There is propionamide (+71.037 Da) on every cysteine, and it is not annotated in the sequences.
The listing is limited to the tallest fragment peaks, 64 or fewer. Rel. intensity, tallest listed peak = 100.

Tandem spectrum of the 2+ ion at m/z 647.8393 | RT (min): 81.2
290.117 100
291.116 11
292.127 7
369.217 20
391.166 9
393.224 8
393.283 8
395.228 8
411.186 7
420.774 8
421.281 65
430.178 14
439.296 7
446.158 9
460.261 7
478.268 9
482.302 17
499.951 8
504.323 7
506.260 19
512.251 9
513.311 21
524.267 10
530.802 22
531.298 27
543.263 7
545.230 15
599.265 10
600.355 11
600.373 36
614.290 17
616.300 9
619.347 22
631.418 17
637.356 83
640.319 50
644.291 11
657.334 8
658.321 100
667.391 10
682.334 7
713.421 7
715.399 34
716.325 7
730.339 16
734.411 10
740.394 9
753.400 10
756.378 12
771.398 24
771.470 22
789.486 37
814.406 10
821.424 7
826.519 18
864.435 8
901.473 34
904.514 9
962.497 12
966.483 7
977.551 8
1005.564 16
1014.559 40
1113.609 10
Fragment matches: 290.117 (y2); 391.166 (y3); 395.228 (int SPPL); 411.186 (b4); 421.281 (int PPLL); 430.178 (y4-H2O); 506.260 (b5-H2O); 524.267 (b5); 543.263 (y5-H2O); 619.347 (b6-H2O); 631.418 (int PPLLPL); 637.356 (b6); 640.319 (y6-H2O); 658.321 (y6); 734.411 (b7); 753.400 (y7-H2O); 771.398 (y7); 904.514 (b9); 1005.564 (b10)
Peptide matches:
* ESPPLLPLGTPC 99%
Modifications: only the fixed ones | Calculated monoisotopic mass: 1293.6639 Da | Intensity explained: 48% | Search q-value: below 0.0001 | Protein: G-protein coupled receptor 37-like 1 (GPR37L1, O60883) | Species: Homo sapiens | Observed mass: 1293.664 Da | Order not fixed by the main ion series: E1-P4, L8-G9, P11-C12

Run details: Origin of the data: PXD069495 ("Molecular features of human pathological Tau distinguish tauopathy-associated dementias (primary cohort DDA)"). Taxonomy: Homo sapiens. The digest was prepared with trypsin. Note that the instrument was timsTOF Pro.